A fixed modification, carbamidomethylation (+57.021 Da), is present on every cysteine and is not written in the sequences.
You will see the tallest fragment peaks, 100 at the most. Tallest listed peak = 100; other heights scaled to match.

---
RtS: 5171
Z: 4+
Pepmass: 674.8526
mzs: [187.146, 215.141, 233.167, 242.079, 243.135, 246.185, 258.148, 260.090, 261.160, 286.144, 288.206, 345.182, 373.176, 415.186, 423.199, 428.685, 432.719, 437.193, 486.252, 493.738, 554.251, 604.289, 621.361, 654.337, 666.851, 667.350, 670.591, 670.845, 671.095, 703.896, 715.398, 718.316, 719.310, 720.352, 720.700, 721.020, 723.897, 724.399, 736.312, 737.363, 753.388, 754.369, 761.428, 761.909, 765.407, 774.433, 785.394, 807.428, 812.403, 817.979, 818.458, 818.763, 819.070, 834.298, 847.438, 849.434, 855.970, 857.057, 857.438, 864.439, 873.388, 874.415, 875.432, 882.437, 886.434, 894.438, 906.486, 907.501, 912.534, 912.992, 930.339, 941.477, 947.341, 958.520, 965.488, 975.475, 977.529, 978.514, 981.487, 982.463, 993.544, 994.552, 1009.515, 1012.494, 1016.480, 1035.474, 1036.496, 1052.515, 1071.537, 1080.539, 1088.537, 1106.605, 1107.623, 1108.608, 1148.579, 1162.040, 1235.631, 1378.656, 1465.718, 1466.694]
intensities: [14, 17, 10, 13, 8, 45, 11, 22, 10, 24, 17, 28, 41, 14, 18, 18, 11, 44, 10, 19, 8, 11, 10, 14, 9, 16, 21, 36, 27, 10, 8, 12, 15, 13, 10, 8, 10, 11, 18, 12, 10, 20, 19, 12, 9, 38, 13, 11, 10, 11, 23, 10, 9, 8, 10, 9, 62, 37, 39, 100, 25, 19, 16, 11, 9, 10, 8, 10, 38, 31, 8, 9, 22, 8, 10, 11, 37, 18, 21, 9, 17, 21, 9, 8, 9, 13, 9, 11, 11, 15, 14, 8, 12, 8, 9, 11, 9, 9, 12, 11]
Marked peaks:
* 246.19 = y2
* 753.39 = y6
* 667.35 = y11²⁺
* 723.90 = y12²⁺
* 774.43 = y13²⁺
* 855.97 = y14²⁺
* 736.31 = b6
* 873.39 = b7
* 437.19 = b7²⁺
* 493.74 = b8²⁺
* 720.35 = b18³⁺
* 715.40 = y12-NH3²⁺
* 765.41 = y13-H2O²⁺
* 847.44 = y14-NH3²⁺
* 718.32 = b6-H2O
* 719.31 = b6-NH3
* 428.69 = b7-NH3²⁺
* 857.44 = b14-H2O²⁺
* 906.49 = b15-NH3²⁺
* 1071.54 = b18-NH3²⁺
* 670.59 = precursor-NH3⁴⁺
* 670.85 = precursor-NH3⁴⁺+i
* 671.10 = precursor-NH3⁴⁺+2i
* 724.40 = y12²⁺+i
Putative IDs:
- KDDEFTHLYTLIVRPDNTYEVK (85%)
Molecular formula: C122H186N30O39
Precursor error: +11.8 ppm
Matched intensity: 31%
Cleavages seen: 9 of 21
From protein: Calreticulin (CALR, P27797)
Residues: 164-185
Precursor neutral mass: 2695.381 Da
Specificity: one end was not made by the enzyme
Order not shown by the fragments: K1-T6, I12-D16, N17-T18, Y19-E20, V21-K22

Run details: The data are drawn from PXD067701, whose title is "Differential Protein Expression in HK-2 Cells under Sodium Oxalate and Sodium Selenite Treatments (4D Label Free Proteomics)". Origin (species): Homo sapiens. Sample details: strain: HK-2; material: cells; treatment: sodium oxalate. The digest was prepared with trypsin. Instrument: Q Exactive (fragmentation by HCD).